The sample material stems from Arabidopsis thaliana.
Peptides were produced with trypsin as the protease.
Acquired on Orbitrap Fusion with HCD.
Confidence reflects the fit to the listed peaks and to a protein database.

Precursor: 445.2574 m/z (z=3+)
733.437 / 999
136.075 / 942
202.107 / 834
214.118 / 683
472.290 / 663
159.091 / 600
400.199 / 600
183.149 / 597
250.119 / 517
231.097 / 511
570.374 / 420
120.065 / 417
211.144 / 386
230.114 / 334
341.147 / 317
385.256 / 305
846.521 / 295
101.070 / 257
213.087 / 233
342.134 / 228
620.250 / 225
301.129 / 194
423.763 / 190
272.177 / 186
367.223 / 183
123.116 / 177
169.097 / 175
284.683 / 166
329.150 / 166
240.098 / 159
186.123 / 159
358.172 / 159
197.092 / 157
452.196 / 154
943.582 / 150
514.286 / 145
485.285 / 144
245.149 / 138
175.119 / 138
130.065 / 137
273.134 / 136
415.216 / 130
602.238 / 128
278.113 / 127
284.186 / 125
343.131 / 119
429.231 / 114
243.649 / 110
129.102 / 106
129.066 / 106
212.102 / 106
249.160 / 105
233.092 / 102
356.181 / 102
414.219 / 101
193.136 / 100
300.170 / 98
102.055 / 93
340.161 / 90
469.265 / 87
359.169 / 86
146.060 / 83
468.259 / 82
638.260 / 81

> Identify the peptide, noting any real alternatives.
NYIPLYGKPIR
Reliability: 99%
Other contenders: none close

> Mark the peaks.
ion	m/z
imm(Y)	136.075
y1	175.119
a2	250.119
b2	278.113
y6²⁺	367.223
y3	385.256
y7²⁺	423.763
y8²⁺	472.290
y5	570.374
y6	733.437
y7	846.521
y8	943.582

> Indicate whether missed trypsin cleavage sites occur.
Zero missed sites.

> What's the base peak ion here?
The ion at m/z 733.437 is y6, corresponding to the last 6 residues (YGKPIR), charge 1+.

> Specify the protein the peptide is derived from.
Polyadenylate-binding protein 2 (PAB2, P42731), residues 98 to 108.

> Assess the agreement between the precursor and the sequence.
The calculated m/z is 445.2591, so the error is -3.8 ppm.